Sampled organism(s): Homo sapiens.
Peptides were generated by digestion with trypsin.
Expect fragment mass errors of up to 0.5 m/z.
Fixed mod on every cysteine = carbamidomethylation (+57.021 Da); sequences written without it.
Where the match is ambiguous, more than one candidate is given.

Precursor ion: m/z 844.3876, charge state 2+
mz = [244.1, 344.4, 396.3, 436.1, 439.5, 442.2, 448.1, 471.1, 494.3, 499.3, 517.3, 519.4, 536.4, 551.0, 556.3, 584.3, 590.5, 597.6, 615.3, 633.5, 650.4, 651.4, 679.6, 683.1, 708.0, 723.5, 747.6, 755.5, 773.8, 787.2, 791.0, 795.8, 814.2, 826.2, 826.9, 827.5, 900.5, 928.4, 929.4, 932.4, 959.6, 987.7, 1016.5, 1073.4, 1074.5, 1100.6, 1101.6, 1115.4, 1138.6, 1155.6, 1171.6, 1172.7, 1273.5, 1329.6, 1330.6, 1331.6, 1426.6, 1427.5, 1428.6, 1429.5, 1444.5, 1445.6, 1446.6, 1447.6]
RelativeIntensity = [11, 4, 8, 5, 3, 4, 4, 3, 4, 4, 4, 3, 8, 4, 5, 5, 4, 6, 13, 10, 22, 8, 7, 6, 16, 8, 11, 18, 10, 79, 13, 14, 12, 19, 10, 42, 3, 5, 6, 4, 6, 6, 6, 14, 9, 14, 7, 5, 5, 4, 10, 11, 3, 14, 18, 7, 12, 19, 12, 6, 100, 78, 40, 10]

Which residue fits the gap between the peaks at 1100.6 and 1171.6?
The peaks are 71.0 apart, matching alanine (A) with residue mass 71.0.

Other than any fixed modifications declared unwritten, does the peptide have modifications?
Nope.

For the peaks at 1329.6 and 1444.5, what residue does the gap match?
The residue matching the gap of 114.9 is aspartate (D), residue mass 115.0.

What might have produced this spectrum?
1) DGTGWANKQDQQDPK (prob. 0.99)

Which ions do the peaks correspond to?
244.1: y2, 499.3: b5-H2O, 517.3: b5, 551.0: y9^2, 615.3: y5, 708.0: y12^2, 787.2: y14^2, 1073.4: b10, 1074.5: b10+i, 1100.6: y9, 1101.6: y9+i, 1171.6: y10, 1329.6: b12, 1426.6: b13-H2O, 1427.5: b13-NH3, 1428.6: b13-NH3+i, 1444.5: b13, 1445.6: b13+i